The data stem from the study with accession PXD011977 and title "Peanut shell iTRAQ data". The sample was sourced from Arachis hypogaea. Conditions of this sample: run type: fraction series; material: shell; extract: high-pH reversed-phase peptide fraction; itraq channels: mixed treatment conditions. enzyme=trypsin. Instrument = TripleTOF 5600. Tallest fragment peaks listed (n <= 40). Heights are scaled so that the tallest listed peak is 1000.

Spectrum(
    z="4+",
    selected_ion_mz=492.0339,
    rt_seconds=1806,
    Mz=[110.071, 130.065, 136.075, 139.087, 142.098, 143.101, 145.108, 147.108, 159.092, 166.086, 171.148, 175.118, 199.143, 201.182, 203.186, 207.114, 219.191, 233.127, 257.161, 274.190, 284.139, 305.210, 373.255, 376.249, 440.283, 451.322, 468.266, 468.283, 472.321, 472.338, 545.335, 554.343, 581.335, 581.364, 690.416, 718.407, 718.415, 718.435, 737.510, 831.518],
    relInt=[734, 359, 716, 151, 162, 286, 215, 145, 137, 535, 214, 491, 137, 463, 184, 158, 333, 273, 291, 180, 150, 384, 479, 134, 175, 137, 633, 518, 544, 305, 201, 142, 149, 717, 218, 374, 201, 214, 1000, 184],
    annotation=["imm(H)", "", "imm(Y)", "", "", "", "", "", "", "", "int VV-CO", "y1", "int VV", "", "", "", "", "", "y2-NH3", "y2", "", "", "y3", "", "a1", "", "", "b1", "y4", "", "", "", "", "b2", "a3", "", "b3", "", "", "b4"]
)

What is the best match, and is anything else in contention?
1. [iTRAQ8plex]-YLHIPYTDSVVVVR: 99%

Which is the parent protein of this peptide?
FAD-binding PCMH-type domain-containing protein (Ahy_A02g007784, A0A445EDF0), residues 312 to 325 (not unique: other genes encoding it, 1).

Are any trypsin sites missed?
None present.

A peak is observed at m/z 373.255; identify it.
The signal at m/z 373.255 corresponds to y3, namely the last 3 residues (VVR), charge 1+.

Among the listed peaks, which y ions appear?
y1, y2, y3 and y4.